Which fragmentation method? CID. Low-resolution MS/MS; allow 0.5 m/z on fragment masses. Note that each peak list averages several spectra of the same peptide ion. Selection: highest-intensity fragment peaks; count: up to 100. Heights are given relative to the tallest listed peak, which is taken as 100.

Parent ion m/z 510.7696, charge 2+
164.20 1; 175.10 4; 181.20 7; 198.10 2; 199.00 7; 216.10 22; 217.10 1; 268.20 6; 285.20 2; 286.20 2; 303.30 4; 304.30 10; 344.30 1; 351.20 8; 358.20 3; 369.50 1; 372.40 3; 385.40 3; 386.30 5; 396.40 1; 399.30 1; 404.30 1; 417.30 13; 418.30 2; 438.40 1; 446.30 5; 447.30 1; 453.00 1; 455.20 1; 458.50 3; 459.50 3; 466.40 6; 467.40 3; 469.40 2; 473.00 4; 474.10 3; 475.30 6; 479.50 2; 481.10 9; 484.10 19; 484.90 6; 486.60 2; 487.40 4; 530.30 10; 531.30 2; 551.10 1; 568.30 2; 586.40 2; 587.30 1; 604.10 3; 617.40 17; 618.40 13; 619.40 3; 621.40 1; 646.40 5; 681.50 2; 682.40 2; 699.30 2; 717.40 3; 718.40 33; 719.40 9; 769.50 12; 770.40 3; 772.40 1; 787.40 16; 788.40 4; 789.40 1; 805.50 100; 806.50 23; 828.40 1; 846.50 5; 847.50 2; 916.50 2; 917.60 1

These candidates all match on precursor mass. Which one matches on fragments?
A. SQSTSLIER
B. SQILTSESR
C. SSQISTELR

Answer: A
Matched b and y ion counts: 14 for A, 5 for B and 7 for C.

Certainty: 99%
Fragment assignments: 175.10 is y1 | 198.10 is b2-H2O | 216.10 is b2 | 285.20 is b3-H2O | 303.30 is b3 | 304.30 is y2 | 386.30 is b4-H2O | 417.30 is y3 | 418.30 is y3 iso1 | 530.30 is y4 | 531.30 is y4 iso1 | 617.40 is y5 | 717.40 is b7 | 718.40 is y6 | 719.40 is y6 iso1 | 787.40 is y7-H2O | 805.50 is y7 | 806.50 is y7 iso1 | 846.50 is b8 | 847.50 is b8 iso1